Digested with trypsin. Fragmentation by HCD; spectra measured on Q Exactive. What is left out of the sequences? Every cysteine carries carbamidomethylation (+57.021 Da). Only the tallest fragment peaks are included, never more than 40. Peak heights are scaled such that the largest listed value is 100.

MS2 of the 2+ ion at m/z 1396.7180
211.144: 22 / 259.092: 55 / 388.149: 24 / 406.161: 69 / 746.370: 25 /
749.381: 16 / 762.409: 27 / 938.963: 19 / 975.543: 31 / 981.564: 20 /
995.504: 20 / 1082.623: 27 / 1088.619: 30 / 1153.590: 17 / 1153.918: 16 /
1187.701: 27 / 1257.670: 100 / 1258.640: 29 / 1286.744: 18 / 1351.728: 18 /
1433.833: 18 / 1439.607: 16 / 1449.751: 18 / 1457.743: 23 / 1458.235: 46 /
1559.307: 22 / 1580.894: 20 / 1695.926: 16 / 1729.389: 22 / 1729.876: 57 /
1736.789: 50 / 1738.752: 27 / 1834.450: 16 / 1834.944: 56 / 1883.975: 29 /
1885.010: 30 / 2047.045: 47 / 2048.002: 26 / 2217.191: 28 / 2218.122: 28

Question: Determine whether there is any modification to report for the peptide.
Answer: Negative.

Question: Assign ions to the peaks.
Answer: 762.409 [y7], 975.543 [y9], 1088.619 [y10], 1187.701 [y11], 1286.744 [y12], 1433.833 [y13], 1580.894 [y14], 1695.926 [y15], 1883.975 [y17], 2047.045 [y18], 2217.191 [y20], 1257.670 [y23 2+], 746.370 [b7]

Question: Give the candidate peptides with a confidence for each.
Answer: YDPSIGIYGMDFFVVLGRPGFNISK, fairly confident